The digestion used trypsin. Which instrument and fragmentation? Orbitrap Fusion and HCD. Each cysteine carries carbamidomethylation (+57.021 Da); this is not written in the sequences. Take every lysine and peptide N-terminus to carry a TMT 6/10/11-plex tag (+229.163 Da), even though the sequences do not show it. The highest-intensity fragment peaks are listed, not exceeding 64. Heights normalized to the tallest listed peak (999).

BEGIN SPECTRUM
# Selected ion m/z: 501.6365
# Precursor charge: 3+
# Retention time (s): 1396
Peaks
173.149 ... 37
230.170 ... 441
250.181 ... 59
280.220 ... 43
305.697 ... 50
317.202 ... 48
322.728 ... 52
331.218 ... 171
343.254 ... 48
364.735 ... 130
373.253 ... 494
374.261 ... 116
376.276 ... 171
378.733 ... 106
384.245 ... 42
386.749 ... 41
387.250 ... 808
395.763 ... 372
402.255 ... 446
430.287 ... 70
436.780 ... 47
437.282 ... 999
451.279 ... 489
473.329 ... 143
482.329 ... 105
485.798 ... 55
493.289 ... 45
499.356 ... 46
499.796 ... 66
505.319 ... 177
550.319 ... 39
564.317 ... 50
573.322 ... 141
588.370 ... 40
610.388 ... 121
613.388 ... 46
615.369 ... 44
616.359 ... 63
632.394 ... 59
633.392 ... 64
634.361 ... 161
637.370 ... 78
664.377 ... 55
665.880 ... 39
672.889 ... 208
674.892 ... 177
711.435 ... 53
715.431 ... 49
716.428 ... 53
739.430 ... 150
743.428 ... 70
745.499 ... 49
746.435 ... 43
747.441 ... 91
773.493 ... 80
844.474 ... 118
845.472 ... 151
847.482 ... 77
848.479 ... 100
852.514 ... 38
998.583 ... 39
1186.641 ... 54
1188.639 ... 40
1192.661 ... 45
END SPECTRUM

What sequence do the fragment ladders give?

The precursor appears at m/z 501.6365 with charge 3+; its neutral mass is 1501.888 Da.

The y series is read from the C-terminus and starts from water plus a proton (19.018):
y1 376.276: +357.258 = K(+229.16)
y2 505.319: +129.043 = E
y3 634.361: +129.042 = E
y4 747.441: +113.080 = L/I
Intact peptide (MH+) less the final y ion: 755.45 = an unread stretch

The b ladder begins at 1.007 (a proton) and is read from the N-terminus:
b1 343.254: +342.247 = L/I with the terminal +229.16
b2 499.356: +156.102 = R
b? 998.583: +499.227 = an unread stretch
Step from the last b ion to MH+ less water: 486.30 = perhaps E + K(+229.16) (order unknown)

b 499.356 plus y 747.441 differs from the neutral mass plus two protons by 257.11 = perhaps A + W, or E + Q (order unknown)

Sequence with mass gaps: LR[257.11]LEEK. Mass does not tell L from I, so L stands for either.

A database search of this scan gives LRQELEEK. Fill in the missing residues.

QE weighs 257.101, for the gap of 257.11.
Calculated mass 1501.887 Da; observed 1501.888 Da.

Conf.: confident
Ion assignments: 376.276 y1; 505.319 y2; 634.361 y3; 747.441 y4; 343.254 b1; 499.356 b2; 250.181 b2++; 378.733 b4++; 998.583 b6; 499.796 b6++; 564.317 b7++; 482.329 b2-NH3; 610.388 b3-NH3; 305.697 b3-NH3++; 739.430 b4-NH3; 852.514 b5-NH3; 230.170 whole tag